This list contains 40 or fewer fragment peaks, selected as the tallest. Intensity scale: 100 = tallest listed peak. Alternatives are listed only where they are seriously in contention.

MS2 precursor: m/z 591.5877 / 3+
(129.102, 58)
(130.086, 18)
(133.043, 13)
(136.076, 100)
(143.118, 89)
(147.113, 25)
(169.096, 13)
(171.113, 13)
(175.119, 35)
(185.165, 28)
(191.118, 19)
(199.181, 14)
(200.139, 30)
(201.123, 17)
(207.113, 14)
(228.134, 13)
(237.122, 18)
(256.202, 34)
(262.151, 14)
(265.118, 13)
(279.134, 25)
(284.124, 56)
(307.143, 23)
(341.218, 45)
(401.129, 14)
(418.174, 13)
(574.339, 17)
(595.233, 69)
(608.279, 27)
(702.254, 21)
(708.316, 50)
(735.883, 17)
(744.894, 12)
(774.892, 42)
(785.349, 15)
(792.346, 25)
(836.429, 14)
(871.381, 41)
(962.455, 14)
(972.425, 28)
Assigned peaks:
y1: 147.113
y2: 307.143
y4: 595.233
y5: 708.316
y6: 871.381
y7: 972.425
b7: 702.254
y1-H2O: 129.102
y1-NH3: 130.086
y3-NH3: 418.174
b4-H2O: 401.129
int DPA: 284.124
immonium C(cam): 133.043
immonium Y: 136.076
Shortlist:
- ESSDPADVTYIC[Carbamidomethyl]QC[Carbamidomethyl]K	firm
Modifications: carbamidomethylation on C12 and carbamidomethylation on C14
Formula: C72H113N19O29S2
Error: +1.1 ppm
Cleavages seen: 7 of 14
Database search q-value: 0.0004
From protein: Tenascin-like protein (GL50803_0095162, A8BZA2)
Taxon: Giardia intestinalis
Precursor neutral mass: 1771.741 Da
Order taken from the database: E1-D7, C12-Q13

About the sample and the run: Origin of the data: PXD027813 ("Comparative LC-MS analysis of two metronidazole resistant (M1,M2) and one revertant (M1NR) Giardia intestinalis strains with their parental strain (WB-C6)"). Source species: Giardia lamblia ATCC 50803. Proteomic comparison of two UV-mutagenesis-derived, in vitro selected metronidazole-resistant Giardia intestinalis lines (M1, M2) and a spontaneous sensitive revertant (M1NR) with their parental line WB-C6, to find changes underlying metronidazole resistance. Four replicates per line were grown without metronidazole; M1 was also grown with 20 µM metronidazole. Experimental condition: material: trophozoite cells; medium: TYI-S-33; strain: WB-C6; genotype: parental, metronidazole sensitive. Enzymatic digestion was performed using trypsin. Acquisition details: instrument Q Exactive Plus, fragmentation HCD.